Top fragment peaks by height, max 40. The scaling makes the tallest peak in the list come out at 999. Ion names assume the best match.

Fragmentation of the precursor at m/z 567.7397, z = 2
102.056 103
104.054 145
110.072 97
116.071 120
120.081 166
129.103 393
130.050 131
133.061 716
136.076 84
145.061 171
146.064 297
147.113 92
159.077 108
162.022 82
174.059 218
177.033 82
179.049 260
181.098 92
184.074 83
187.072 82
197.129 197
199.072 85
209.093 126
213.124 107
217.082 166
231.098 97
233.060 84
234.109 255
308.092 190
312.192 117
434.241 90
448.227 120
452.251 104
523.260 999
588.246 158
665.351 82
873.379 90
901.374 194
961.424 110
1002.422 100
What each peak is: 133.061 is y1 +N | 234.109 is y2 +T | 961.424 is y8 | 174.059 is b1 +(ac)-M | 588.246 is b4 +EER | 901.374 is b7 +PSE | 1002.422 is b8 +T | 217.082 is y2-NH3 | 146.064 is a1 | 873.379 is a7 | 102.056 is E immonium | 104.054 is M immonium
Proposed sequence: (ac)-MEERPSETN 99%
Cleavages seen: 4 of 8; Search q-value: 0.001; Protein match: CapZ-interacting protein (Rcsd1, Q3UZA1); Position in protein: 1-9; Species: Mus musculus; Measured neutral mass: 1133.465 Da

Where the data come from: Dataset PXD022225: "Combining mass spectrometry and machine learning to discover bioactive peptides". Source species: Mus musculus. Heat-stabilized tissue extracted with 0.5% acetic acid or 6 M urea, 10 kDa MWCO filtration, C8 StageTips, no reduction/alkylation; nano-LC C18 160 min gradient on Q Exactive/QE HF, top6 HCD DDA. Conditions of this sample: material: liver; strain: C57BL/KS; genotype: Lepr db/+; health: lean control; time: age 15 weeks. Peptides analyzed as is, no protease digest. Precursor fragmentation: HCD.